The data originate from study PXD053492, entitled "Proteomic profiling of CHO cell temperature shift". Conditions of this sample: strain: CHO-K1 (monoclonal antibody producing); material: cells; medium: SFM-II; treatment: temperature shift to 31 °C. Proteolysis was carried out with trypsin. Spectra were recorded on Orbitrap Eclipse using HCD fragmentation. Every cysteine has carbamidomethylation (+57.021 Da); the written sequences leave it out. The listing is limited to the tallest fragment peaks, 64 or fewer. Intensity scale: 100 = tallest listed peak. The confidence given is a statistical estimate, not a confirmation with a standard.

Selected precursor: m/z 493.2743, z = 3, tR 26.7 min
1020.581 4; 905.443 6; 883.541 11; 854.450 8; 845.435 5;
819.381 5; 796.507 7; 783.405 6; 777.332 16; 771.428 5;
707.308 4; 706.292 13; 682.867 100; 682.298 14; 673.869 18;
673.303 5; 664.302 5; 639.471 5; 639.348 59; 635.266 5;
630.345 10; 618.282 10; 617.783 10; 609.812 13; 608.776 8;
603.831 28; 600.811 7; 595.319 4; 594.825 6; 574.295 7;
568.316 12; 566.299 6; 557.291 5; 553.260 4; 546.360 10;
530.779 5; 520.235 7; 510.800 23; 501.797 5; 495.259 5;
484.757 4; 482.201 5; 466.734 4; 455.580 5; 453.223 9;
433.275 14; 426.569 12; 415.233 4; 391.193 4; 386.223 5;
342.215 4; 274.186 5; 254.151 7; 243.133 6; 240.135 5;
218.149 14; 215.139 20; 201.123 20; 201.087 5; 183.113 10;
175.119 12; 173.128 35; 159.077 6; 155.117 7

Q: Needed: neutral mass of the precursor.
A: Evaluating 3 × (m/z − 1.00728) gives 1476.801 Da.

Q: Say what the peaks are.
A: 159.077 (int SA), 173.128 (a2), 183.113 (b2-H2O), 201.123 (b2), 218.149 (y2), 254.151 (b3-H2O), 342.215 (y6 2+), 426.569 (y12 3+), 433.275 (y4), 455.580 (y13 3+), 466.734 (b9 2+), 501.797 (y9-H2O 2+), 510.800 (y9 2+), 546.360 (y5), 568.316 (y10 2+), 594.825 (y11-H2O 2+), 595.319 (y11-NH3 2+), 603.831 (y11 2+), 630.345 (y12-H2O 2+), 639.348 (y12 2+), 664.302 (b7-H2O), 673.869 (y13-H2O 2+), 682.867 (y13 2+), 796.507 (y7), 883.541 (y8), 1020.581 (y9)

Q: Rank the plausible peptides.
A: LSAADHSLHLSKAK
Assignment confidence: 99%
Likely co-fragmented peptide: LEEAEKAADESER (3+), giving 175.119 (y1), 243.133 (b2), 391.193 (y3), 520.235 (y4), 635.266 (y5), 777.332 (y7)